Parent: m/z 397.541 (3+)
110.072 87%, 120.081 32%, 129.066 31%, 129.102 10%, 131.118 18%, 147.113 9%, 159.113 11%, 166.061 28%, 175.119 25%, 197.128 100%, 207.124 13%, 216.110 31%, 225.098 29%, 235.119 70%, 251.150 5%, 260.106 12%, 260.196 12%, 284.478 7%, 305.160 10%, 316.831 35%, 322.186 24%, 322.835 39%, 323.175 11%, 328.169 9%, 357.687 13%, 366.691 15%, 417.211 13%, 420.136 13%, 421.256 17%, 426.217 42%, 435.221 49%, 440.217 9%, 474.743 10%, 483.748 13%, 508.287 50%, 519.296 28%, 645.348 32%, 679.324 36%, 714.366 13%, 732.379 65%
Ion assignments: 175.119 (y1), 322.186 (y2), 421.256 (y3), 508.287 (y4), 645.348 (y5), 323.175 (y5^2), 732.379 (y6), 366.691 (y6^2), 483.748 (y8^2), 322.835 (y8^3), 435.221 (b8^2), 305.160 (y2-NH3), 714.366 (y6-H2O), 357.687 (y6-H2O^2), 474.743 (y8-H2O^2), 426.217 (b8-H2O^2), 197.128 (a2), 207.124 (internal PH-CO), 225.098 (internal HS), 235.119 (internal PH), 110.072 (H immonium), 120.081 (F immonium)
Match: (-17.03)-QIPHSHSVFR
Match probability: 0.99
Close rivals: n/a
PTMs: cyclisation to pyroglutamate on the N-terminus | Molecular formula: C54H79N17O14 | Theoretical neutral mass: 1189.5992 Da | Intensity explained: 71% | Bond coverage: 7 of 9 | Protein: Uncharacterized protein SPEM2 (SPEM2, Q0P670) | Protein's organism: Homo sapiens | Neutral mass: 1189.601 Da | Order not fixed by the main ion series: Q1-I2, P3-H4

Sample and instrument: The biological source of the sample is Homo sapiens. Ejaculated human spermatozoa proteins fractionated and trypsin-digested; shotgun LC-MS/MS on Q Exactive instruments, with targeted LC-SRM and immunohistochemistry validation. The enzyme used for digestion was trypsin. Fragmentation was done with HCD.